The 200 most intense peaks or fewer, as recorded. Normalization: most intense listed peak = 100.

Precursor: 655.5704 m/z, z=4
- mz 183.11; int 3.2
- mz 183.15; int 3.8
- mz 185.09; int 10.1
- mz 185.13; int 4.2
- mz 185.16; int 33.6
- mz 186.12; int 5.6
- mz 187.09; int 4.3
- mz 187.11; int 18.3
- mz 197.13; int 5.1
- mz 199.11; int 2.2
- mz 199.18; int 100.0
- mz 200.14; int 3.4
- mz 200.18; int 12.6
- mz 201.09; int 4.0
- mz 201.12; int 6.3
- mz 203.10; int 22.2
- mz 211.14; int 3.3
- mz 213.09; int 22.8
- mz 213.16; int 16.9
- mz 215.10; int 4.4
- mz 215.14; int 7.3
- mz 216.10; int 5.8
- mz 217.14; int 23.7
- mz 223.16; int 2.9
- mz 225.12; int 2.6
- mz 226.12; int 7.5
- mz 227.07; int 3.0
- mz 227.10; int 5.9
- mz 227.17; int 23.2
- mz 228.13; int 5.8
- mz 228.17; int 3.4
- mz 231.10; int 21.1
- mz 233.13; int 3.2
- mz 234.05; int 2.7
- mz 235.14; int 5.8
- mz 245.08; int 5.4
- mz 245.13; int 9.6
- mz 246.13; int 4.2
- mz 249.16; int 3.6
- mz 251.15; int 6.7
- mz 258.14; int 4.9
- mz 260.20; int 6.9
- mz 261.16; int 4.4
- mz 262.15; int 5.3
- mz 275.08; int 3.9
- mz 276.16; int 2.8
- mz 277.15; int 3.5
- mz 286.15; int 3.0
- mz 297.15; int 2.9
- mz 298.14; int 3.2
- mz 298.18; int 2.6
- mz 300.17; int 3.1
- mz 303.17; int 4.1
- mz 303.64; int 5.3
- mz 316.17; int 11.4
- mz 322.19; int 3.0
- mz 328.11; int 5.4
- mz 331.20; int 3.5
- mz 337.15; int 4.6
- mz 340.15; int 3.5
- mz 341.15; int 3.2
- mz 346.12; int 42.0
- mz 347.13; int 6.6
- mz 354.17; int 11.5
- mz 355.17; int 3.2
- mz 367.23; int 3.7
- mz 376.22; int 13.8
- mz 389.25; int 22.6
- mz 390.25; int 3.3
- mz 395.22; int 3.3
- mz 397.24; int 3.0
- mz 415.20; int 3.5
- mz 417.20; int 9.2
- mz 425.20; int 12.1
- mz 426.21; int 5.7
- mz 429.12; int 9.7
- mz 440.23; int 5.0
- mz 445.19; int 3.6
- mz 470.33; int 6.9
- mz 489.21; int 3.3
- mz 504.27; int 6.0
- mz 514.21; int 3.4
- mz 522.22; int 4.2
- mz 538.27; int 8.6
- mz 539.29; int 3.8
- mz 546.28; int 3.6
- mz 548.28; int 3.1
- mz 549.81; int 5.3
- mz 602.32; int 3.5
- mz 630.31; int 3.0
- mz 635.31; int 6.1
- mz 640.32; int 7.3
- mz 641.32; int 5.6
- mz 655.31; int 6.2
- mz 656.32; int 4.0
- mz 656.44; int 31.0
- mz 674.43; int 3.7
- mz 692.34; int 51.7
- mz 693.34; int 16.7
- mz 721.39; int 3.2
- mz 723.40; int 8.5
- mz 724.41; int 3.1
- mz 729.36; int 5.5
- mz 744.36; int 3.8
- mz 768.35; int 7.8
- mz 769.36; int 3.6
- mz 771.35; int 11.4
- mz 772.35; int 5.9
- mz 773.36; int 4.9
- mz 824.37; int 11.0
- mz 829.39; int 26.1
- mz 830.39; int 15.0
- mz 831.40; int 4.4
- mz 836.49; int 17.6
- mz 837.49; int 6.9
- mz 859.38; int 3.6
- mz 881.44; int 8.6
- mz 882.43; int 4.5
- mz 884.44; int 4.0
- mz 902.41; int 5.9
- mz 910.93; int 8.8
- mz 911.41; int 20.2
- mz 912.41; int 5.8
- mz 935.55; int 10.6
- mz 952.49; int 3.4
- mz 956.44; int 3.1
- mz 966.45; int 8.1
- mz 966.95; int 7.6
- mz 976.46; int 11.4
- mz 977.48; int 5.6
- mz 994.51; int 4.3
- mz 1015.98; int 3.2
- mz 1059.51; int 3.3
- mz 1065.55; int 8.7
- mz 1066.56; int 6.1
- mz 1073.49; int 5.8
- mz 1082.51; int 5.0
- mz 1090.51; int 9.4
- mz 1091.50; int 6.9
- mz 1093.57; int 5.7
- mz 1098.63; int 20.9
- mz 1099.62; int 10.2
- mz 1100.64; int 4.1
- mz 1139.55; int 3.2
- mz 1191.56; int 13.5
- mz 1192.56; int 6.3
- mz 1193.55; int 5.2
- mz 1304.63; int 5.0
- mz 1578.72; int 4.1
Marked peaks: 186.12 [y3-H2O 2+], 199.18 [a2], 200.18 [a2 iso1], 227.17 [b2], 276.16 [y2], 328.11 [int TED-H2O], 346.12 [int TED], 347.13 [int TED iso1], 389.25 [y3], 390.25 [y3 iso1], 415.20 [y7 2+], 445.19 [int TEDV], 489.21 [int NC[Carbamidomethyl]LT], 504.27 [y4], 635.31 [y5], 692.34 [y6], 693.34 [y6 iso1], 744.36 [b19 3+], 829.39 [y7], 830.39 [y7 iso1], 831.40 [y7 iso2], 882.43 [y14 2+], 902.41 [y15-NH3 2+], 910.93 [y15 2+], 966.45 [y16-NH3 2+], 966.95 [y16-NH3 2+ iso1], 976.46 [y8], 1015.98 [y17-NH3 2+], 1073.49 [y9-NH3], 1090.51 [y9], 1191.56 [y10], 1192.56 [y10 iso1], 1304.63 [y11], 1578.72 [y13]
Proposed peptides: {"LITEDVQGK[Carbamidomethyl]NC[Carbamidomethyl]LTNFHGMDLTR": "80%"}

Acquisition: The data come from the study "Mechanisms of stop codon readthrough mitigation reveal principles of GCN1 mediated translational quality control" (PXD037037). Organisms in this study: Caenorhabditis elegans and Homo sapiens. The peptides come from proteins digested with trypsin. Instrument and fragmentation method: Q Exactive HF, HCD.